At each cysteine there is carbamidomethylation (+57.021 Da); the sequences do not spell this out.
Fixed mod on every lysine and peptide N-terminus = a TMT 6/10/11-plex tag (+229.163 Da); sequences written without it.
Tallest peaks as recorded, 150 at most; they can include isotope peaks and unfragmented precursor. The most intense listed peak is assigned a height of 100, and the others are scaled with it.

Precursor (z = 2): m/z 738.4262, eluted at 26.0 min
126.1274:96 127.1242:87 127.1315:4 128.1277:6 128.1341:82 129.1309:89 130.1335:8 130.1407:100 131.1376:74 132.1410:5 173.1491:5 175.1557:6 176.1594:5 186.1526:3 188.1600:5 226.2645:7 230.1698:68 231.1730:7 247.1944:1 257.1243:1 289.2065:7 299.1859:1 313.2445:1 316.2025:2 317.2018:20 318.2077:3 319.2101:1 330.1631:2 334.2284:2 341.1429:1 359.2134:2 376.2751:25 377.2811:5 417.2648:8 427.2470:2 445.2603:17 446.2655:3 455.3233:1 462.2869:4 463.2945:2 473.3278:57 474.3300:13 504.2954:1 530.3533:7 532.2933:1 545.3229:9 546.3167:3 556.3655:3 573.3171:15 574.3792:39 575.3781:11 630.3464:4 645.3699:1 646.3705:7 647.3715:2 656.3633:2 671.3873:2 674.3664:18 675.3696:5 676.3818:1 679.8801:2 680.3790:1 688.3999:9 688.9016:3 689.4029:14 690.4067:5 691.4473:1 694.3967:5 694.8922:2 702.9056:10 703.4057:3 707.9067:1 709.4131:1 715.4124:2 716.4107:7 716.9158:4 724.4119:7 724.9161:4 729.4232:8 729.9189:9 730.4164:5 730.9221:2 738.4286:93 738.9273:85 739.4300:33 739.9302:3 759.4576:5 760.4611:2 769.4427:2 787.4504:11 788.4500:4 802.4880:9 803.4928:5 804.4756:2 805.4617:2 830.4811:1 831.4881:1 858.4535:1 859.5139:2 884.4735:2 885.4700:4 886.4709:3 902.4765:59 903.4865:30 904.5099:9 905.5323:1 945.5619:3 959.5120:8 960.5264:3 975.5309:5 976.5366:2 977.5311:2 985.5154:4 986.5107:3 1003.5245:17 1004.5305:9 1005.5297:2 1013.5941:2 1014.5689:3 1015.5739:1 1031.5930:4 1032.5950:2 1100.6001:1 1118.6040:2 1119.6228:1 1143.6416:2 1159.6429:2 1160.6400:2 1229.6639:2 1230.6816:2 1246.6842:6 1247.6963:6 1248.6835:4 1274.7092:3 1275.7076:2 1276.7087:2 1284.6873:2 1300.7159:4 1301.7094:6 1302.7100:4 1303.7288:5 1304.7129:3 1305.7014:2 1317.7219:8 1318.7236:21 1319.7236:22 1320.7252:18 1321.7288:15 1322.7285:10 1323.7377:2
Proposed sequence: SQQTLDTPK - 99%
Modified residues: only the fixed ones | Precursor error: -1.3 ppm | Explained intensity: 80% | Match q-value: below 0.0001 | Neutral mass: 1474.838 Da | Residues whose order the peaks leave open: none
Annotated peaks: 376.2751 y1 | 473.3278 y2 | 574.3792 y3 | 689.4029 y4 | 802.4880 y5 | 1031.5930 y7 | 1159.6429 y8 | 317.2018 b1 | 445.2603 b2 | 573.3171 b3 | 674.3664 b4 | 787.4504 b5 | 902.4765 b6 | 1003.5245 b7 | 556.3655 y3-H2O | 671.3873 y4-H2O | 1014.5689 y7-NH3 | 427.2470 b2-H2O | 769.4427 b5-H2O | 884.4735 b6-H2O | 985.5154 b7-H2O | 289.2065 a1 | 417.2648 a2 | 545.3229 a3 | 646.3705 a4 | 759.4576 a5 | 975.5309 a7 | 729.4232 precursor-H2O^2 | 729.9189 precursor-NH3^2 | 738.4286 precursor^2 | 257.1243 internal-QQ | 330.1631 internal-TLD | 230.1698 tag ion | 126.1274 reporter ion | 127.1242 reporter ion | 127.1315 reporter ion | 128.1277 reporter ion | 128.1341 reporter ion | 129.1309 reporter ion | 130.1335 reporter ion | 130.1407 reporter ion | 131.1376 reporter ion | 132.1410 reporter ion isotope | 231.1730 tag ion isotope | 318.2077 b1 isotope | 319.2101 b1 2nd isotope | 377.2811 y1 isotope | 446.2655 b2 isotope | 474.3300 y2 isotope | 575.3781 y3 isotope | 647.3715 a4 isotope | 675.3696 b4 isotope | 690.4067 y4 isotope | 730.4164 precursor-NH3^2 isotope | 730.9221 precursor-NH3^2 2nd isotope | 738.9273 precursor^2 isotope | 739.4300 precursor^2 2nd isotope | 739.9302 precursor^2 3rd isotope | 760.4611 a5 isotope | 788.4500 b5 isotope | 803.4928 y5 isotope | 903.4865 b6 isotope | 976.5366 a7 isotope | 977.5311 a7 2nd isotope | 986.5107 b7-H2O isotope | 1004.5305 b7 isotope | 1005.5297 b7 2nd isotope | 1015.5739 y7-NH3 isotope | 1032.5950 y7 isotope | 1160.6400 y8 isotope

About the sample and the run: Taxonomy: Homo sapiens. Experimental condition: strain: SaOS-2; material: osteosarcoma cells; tmt mix: MST4 overexpression and empty vector control, three replicates each. Protease for the digest: trypsin. MS/MS on Orbitrap Fusion, fragmentation by HCD.